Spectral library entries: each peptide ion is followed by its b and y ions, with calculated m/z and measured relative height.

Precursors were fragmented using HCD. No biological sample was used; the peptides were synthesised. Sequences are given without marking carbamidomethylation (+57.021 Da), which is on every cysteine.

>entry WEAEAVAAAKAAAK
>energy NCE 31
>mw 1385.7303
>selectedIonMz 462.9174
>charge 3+
m/z	интенсивность	отнесение
147.1128	23	y1
218.1499	7	y2
244.6632	3	y5^2
280.1818	5	y6^2
289.1870	5	y3
315.7003	11	y7^2
316.1292	20	b2
351.2189	28	y8^2
360.2242	19	y4
387.1663	4	b3
400.7531	14	y9^2
436.2716	21	y10^2
488.3191	16	y5
500.7929	17	y11^2
514.2640	2	b10^2
516.2089	2	b4
536.3115	38	y12^2
559.3562	33	y6
585.3011	2	b12^2
600.8328	23	y13^2
620.8196	1	b13^2
630.3933	54	y7
686.3144	2	b6
701.4304	100	y8
757.3515	1	b7
800.4988	25	y9
871.5359	19	y10
1000.5786	4	y11
END

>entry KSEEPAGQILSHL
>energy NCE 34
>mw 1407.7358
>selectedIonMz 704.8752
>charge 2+
m/z	интенсивность	отнесение
132.1019	9	y1
216.1343	17	b2
269.1608	92	y2
345.1768	10	b3
356.1928	59	y3
468.2691	11	y9^2
469.2769	28	y4
474.2195	29	b4
527.2824	4	b10^2
571.2722	4	b5
582.3610	16	y5
639.3279	9	b12^2
642.3093	7	b6
767.4410	24	y7
827.3893	29	b8
838.4781	12	y8
935.5309	100	y9
940.4734	26	b9
1053.5575	22	b10
1140.5895	33	b11
1193.6161	12	y11
1280.6481	33	y12
END

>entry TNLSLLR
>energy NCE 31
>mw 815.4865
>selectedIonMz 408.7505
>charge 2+
m/z	интенсивность	отнесение
175.1190	33	y1
216.0979	67	b2
288.2030	16	y2
301.2052	1	y5^2
329.1819	3	b3
401.2871	49	y3
416.2140	1	b4
488.3191	100	y4
601.4032	94	y5
715.4461	18	y6
END

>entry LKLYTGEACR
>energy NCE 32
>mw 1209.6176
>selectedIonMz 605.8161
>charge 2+
m/z	интенсивность	отнесение
175.1190	4	y1
242.1863	34	b2
335.1496	1	y2
347.1529	1	y6^2
355.2704	19	b3
406.1867	7	y3
518.3337	3	b4
535.2293	3	y4
549.2740	23	y9^2
592.2508	22	y5
619.3813	1	b5
693.2985	42	y6
805.4454	1	b7
856.3618	70	y7
876.4825	1	b8
969.4459	100	y8
1097.5408	1	y9
END

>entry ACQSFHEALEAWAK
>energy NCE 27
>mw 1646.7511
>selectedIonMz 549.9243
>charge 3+
m/z	интенсивность	отнесение
147.1128	13	y1
159.0936	8	imm(W)
218.1499	10	y2
232.0750	51	b2
359.2001	1	y6^2
360.1336	3	b3
366.1501	4	b6^2
404.2292	5	y3
430.6714	6	b7^2
447.1656	2	b4
466.1900	5	b8^2
475.2664	11	y4
522.7320	1	b9^2
527.7695	20	y9^2
587.2533	3	b10^2
594.2341	1	b5
601.3036	13	y10^2
604.3090	13	y5
622.7719	1	b11^2
644.8196	51	y11^2
708.8489	100	y12^2
717.3930	13	y6
788.4301	15	y7
788.8643	38	y13^2
860.3356	1	b7
917.4727	12	y8
931.3727	2	b8
1044.4568	1	b9
1054.5316	5	y9
1173.4994	1	b10
1201.6000	1	y10
1244.5365	2	b11
END

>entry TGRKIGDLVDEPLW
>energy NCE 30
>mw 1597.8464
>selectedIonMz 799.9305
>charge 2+
m/z	интенсивность	отнесение
159.0764	1	b2
205.0972	29	y1
315.1775	6	b3
318.1812	31	y2
364.7061	3	b7^2
415.2340	100	y3
421.2481	7	b8^2
443.2725	6	b4
470.7823	12	b9^2
528.2958	52	b10^2
544.2766	9	y4
556.3566	11	b5
592.8171	34	b11^2
613.3780	3	b6
641.3435	59	b12^2
659.3035	1	y5
697.8856	37	b13^2
728.4050	26	b7
841.4890	13	b8
871.4560	2	y7
940.5574	27	b9
1055.5844	44	b10
1184.6270	73	b11
1281.6797	1	b12
1394.7638	6	b13
END

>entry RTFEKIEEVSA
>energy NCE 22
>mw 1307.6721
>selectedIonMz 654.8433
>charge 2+
m/z	интенсивность	отнесение
177.0870	5	y2
276.1554	3	y3
405.1980	3	y4
452.7480	1	b7^2
517.2693	15	b8^2
534.2671	7	b4
566.8035	100	b9^2
610.3195	47	b10^2
647.3246	3	y6
662.3621	4	b5
775.4461	9	b6
904.4887	7	b7
1033.5312	5	b8
1132.5997	4	b9
END

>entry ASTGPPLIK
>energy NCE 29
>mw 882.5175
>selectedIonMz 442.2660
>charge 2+
m/z	интенсивность	отнесение
147.1128	29	y1
159.0764	40	b2
260.1969	9	y2
284.1969	38	y5^2
312.7076	9	y6^2
317.1456	1	b4
363.2314	14	y7^2
373.2809	3	y3
406.7475	1	y8^2
470.3337	25	y4
567.3865	80	y5
624.4079	100	y6
725.4556	67	y7
737.4192	1	b8
812.4876	10	y8
END

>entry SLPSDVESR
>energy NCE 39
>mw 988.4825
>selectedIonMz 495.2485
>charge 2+
m/z	интенсивность	отнесение
175.1190	11	y1
201.1234	9	b2
262.1510	38	y2
391.1936	9	y3
395.1905	17	y7^2
490.2620	46	y4
500.2351	1	b5
605.2889	39	y5
692.3210	100	y6
789.3737	57	y7
END

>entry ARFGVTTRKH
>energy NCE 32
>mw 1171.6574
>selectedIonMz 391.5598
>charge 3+
m/z	интенсивность	отнесение
156.0768	100	y1
228.1455	6	b2
432.2354	51	b4
445.2538	10	b8^2
509.3012	40	b9^2
531.3038	20	b5
541.3205	17	y4
642.3682	26	y5
END

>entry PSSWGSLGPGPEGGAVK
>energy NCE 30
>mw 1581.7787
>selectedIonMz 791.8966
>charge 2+
m/z	интенсивность	отнесение
147.1128	20	y1
185.0921	23	b2
246.1812	6	y2
272.1241	25	b3
317.2183	5	y3
374.2398	5	y4
431.2613	17	y5
458.2034	9	b4
515.2249	6	b5
560.3038	3	y6
602.2569	10	b6
657.3566	15	y7
699.8542	3	y15^2
714.3781	14	y8
715.3409	11	b7
772.3624	5	b8
811.4308	61	y9
868.4523	100	y10
981.5364	26	y11
1068.5684	21	y12
1125.5898	39	y13
1311.6692	14	y14
1398.7012	9	y15
1485.7333	8	y16
END

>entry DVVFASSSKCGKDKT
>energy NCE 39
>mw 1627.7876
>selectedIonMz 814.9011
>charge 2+
m/z	интенсивность	отнесение
215.1026	100	b2
248.1605	6	y2
314.1711	39	b3
363.1874	4	y3
461.2375	4	b9^2
461.2395	4	b4
491.2824	4	y4
548.3038	6	y5
549.2664	2	y10^2
584.7850	2	y11^2
658.3192	4	y12^2
691.3245	2	b13^2
708.3345	11	y6
836.4294	4	y7
923.4615	4	y8
1010.4935	5	y9
1097.5255	13	y10
1168.5626	11	y11
1315.6311	8	y12
END

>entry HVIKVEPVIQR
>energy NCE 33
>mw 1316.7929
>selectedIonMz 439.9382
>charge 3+
m/z	интенсивность	отнесение
175.1190	17	y1
237.1346	38	b2
239.6604	1	b4^2
289.1947	7	b5^2
303.1775	12	y2
306.6950	19	y5^2
350.2187	25	b3
353.7159	8	b6^2
402.2423	3	b7^2
416.2616	43	y3
420.7505	1	y7^2
451.7766	2	b8^2
478.3136	6	b4
484.7980	4	y8^2
515.3300	27	y4
541.3400	1	y9^2
577.3820	3	b5
612.3828	100	y5
706.4246	5	b6
741.4254	14	y6
840.4938	12	y7
968.5887	3	y8
END

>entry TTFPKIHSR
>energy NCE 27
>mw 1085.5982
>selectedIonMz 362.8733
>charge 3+
m/z	интенсивность	отнесение
175.1190	19	y1
200.1086	3	y3^2
203.1026	11	b2
256.6506	1	y4^2
262.1510	5	y2
320.6981	13	y5^2
369.2245	100	y6^2
399.2099	19	y3
442.7587	40	y7^2
493.2825	11	y8^2
512.2939	34	y4
640.3889	23	y5
737.4417	25	y6
END